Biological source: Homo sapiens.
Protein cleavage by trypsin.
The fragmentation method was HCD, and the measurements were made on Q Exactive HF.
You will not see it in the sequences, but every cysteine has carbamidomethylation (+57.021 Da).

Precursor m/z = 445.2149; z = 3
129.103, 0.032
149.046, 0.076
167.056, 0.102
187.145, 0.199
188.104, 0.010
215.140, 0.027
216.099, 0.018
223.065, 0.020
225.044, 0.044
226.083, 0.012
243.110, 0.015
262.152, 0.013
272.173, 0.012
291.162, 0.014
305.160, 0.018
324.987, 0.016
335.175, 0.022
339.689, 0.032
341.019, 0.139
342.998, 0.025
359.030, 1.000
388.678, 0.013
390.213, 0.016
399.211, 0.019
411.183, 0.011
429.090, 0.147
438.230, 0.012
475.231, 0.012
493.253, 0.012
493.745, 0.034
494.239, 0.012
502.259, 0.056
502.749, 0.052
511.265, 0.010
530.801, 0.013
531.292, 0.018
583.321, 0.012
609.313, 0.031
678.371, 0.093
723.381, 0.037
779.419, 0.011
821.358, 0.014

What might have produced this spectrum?
TLQNTPS[+79.9663]LHSR
Probability correct: 0.98
Next best: none in contention

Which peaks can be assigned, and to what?
- 262.152: y2
- 399.211: y3
- 388.678: y6²⁺
- 215.140: b2
- 291.162: y5-H3PO4²⁺
- 678.371: y6-H3PO4
- 339.689: y6-H3PO4²⁺
- 779.419: y7-H3PO4
- 390.213: y7-H3PO4²⁺
- 511.265: y9-H3PO4²⁺
- 187.145: a2